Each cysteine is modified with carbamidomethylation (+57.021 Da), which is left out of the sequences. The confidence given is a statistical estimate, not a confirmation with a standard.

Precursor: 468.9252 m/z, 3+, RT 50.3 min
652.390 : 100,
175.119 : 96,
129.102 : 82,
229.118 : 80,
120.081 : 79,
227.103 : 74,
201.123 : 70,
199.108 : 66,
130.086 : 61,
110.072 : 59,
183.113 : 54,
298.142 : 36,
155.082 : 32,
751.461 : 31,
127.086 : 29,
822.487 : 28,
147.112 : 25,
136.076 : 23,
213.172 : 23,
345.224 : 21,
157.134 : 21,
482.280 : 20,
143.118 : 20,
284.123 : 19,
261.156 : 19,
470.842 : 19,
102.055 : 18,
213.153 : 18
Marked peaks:
652.390	y6
175.119	y1
229.118	b2
227.103	int. PE
201.123	a2
199.108	int. PE-28
110.072	immonium H
298.142	int. PEA
155.082	int. GP
751.461	y7
127.086	int. GP-28
822.487	y8
345.224	y3
482.280	y4
284.123	int. GPE
102.055	immonium E
Proposed peptide: LDAGPEAVGLHAVR
Est. probability: 99%
Elemental formula: C61H101N19O19
Calculated monoisotopic mass: 1403.7521 Da
Precursor error: +1.2 ppm
Intensity explained: 64%
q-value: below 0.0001

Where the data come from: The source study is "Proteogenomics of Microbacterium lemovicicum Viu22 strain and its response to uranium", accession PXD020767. The sample analysed here came from Microbacterium sp. LEw-1055. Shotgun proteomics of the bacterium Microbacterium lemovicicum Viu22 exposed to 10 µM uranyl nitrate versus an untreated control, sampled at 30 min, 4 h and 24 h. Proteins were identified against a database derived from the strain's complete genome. Enzyme: trypsin. Instrument used: Q Exactive HF.